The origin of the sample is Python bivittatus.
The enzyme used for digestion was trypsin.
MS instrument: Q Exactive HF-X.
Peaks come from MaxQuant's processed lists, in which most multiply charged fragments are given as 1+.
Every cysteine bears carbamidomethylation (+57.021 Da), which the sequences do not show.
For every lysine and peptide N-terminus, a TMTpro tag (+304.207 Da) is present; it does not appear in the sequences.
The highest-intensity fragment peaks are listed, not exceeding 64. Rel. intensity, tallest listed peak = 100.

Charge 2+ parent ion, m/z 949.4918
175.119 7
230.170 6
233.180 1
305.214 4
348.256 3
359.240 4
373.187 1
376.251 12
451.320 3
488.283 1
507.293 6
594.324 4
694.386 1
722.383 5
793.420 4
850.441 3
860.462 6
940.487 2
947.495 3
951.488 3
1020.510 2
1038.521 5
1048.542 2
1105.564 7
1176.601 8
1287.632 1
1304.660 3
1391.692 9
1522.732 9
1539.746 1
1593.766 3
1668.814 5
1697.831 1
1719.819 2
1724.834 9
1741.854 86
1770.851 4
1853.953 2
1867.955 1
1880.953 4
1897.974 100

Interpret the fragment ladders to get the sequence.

The 2+ precursor at m/z 949.4918 corresponds to a neutral mass of 1896.969 Da.

y series read C-terminus first; origin at water plus a proton (19.018):
y1 175.119: +156.101 = R
y3 359.240: +184.121 = a gap consistent with A + L/I
y4 488.283: +129.043 = E
y ion 860.462: +372.179 = an unread stretch
y ion 947.495: +87.033 = S
y ion 1048.542: +101.047 = T
y ion 1105.564: +57.022 = G
y ion 1176.601: +71.037 = A
y ion 1304.660: +128.059 = Q
y ion 1391.692: +87.032 = S
y ion 1522.732: +131.040 = M
Whole peptide (MH+) minus the last y ion: 375.24 = A with the terminal +304.21

b series, reading in from the N-terminus, initial value a proton (1.007):
b1 376.251: +375.244 = A with the terminal +304.21
b2 507.293: +131.042 = M
b3 594.324: +87.031 = S
b4 722.383: +128.059 = Q
b5 793.420: +71.037 = A
b6 850.441: +57.021 = G
b7 951.488: +101.047 = T
b8 1038.521: +87.033 = S
b ion 1539.746: +501.225 = an unread stretch
The whole peptide (MH+ - H2O) lies 340.22 above the last b ion, matching an unread stretch

From these steps alone: AMSQAGTS{372.179}E{184.121}R.

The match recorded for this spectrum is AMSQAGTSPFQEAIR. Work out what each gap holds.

372.179 = PFQ (calculated 372.180)
184.121 = AI (calculated 184.121)
Total: 1896.969 Da calculated, 1896.969 Da from the precursor.

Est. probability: 99%
Ion assignments: 175.119 is y1 | 305.214 is cleaved tag | 348.256 is a1 | 359.240 is y3 | 373.187 is int(PFQ) | 376.251 is b1 | 488.283 is y4 | 507.293 is b2 | 594.324 is b3 | 694.386 is a4 | 722.383 is b4 | 793.420 is b5 | 850.441 is b6 | 860.462 is y7 | 940.487 is precursor-H2O++ | 947.495 is y8 | 951.488 is b7 | 1020.510 is b8-H2O | 1038.521 is b8 | 1048.542 is y9 | 1105.564 is y10 | 1176.601 is y11 | 1287.632 is y12-NH3 | 1304.660 is y12 | 1391.692 is y13 | 1522.732 is y14 | 1539.746 is b12 | 1593.766 is b13-NH3 | 1897.974 is precursor